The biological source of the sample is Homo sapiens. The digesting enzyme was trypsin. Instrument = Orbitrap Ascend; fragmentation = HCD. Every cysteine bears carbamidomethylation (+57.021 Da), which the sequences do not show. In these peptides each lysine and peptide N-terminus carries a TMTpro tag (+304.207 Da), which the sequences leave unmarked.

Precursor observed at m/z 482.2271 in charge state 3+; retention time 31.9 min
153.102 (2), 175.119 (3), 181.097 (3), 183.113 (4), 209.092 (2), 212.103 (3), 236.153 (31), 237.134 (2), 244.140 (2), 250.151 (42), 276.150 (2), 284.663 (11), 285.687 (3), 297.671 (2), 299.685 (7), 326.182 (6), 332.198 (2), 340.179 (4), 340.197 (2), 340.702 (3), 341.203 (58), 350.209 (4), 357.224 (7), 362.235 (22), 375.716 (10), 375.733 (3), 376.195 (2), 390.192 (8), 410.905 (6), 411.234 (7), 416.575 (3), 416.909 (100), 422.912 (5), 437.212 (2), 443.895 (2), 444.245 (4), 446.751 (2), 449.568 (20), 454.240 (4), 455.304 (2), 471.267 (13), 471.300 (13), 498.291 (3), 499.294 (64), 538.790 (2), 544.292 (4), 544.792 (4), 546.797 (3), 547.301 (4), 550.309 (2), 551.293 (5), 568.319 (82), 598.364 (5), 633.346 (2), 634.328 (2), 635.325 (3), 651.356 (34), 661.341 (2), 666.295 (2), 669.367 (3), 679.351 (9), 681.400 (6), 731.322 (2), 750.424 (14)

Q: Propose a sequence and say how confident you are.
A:
#1 GHVT(+79.97)PNLS(+79.97)R, probability 0.99

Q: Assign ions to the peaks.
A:
- 175.12: y1
- 212.10: internal PN
- 237.13: internal HV
- 244.14: y2-H3PO4
- 250.15: b2 2+
- 284.66: y5-H3PO4 2+
- 299.69: b3 2+
- 341.20: b4-H3PO4 2+
- 357.22: y3-H3PO4
- 362.24: b1
- 390.19: b4 2+
- 446.75: b6-H3PO4 2+
- 449.57: parent-H3PO4 3+
- 471.27: y4-H3PO4
- 471.30: a2
- 499.29: b2
- 568.32: y5-H3PO4
- 598.36: b3
- 666.30: y5
- 681.40: b4-H3PO4

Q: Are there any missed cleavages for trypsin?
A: Zero.